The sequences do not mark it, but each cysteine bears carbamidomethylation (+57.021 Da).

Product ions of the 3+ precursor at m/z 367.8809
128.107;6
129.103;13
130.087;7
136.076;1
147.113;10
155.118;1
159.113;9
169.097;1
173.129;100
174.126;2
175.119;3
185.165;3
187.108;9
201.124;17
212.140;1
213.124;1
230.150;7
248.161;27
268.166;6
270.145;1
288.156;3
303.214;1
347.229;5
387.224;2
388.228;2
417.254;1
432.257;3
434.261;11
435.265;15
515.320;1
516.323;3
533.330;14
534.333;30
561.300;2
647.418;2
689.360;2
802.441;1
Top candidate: LSVLQEEKR [98%]
Mods: none; Chemical formula: C47H84N14O16; Calculated monoisotopic mass: 1100.6190 Da; Error: +1.7 ppm; Intensity explained: 40%; Cleavages seen: 7 of 8; Neutral mass: 1100.621 Da; Order taken from the database: L1-S2
Peak labels: [(173.129, "a2"), (175.119, "y1"), (201.124, "b2"), (303.214, "y2"), (432.257, "y3"), (561.300, "y4"), (689.360, "y5"), (802.441, "y6")]

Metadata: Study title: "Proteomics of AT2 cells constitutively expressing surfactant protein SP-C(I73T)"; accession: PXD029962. Sampled organism(s): Mus musculus. Proteomic comparison of isolated lung alveolar type 2 cells from postnatal day 21 mice. Mice carry the surfactant protein C I73T knock-in mutation, with or without AT2-specific Emc3 deletion, and are compared with controls. The aim is to see how Emc3 loss changes the proteome altered by the mutation. Sample conditions: strain: C57BL/6J; material: isolated lung alveolar type 2 cells; genotype: wild type (WT/CreERT). Proteolysis was carried out with trypsin. MS2 spectra: HCD, acquired on Q Exactive HF.